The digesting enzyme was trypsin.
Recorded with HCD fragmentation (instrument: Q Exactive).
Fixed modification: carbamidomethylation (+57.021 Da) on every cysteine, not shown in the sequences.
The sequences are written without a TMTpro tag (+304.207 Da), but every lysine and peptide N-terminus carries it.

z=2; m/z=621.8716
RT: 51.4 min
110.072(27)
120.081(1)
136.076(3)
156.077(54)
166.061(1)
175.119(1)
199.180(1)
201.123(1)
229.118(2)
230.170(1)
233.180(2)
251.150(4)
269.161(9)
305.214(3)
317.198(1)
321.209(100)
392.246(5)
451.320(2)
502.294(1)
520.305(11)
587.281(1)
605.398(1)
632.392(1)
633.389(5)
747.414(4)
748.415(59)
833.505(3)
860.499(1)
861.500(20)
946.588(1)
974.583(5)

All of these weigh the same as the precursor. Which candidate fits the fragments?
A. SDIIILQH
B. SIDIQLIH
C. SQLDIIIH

C. Totals of matched b and y ions: 2 for A, 5 for B and 8 for C.

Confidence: very high, 99%
Assignments:
mz,ion
156.077,y1
269.161,y2
392.246,b1
520.305,b2
633.389,b3
748.415,b4
861.500,b5
974.583,b6
251.150,y2-H2O
502.294,b2-H2O
605.398,a3
833.505,a5
946.588,a6
201.123,internal LD-CO
229.118,internal LD
110.072,immonium H
305.214,intact tag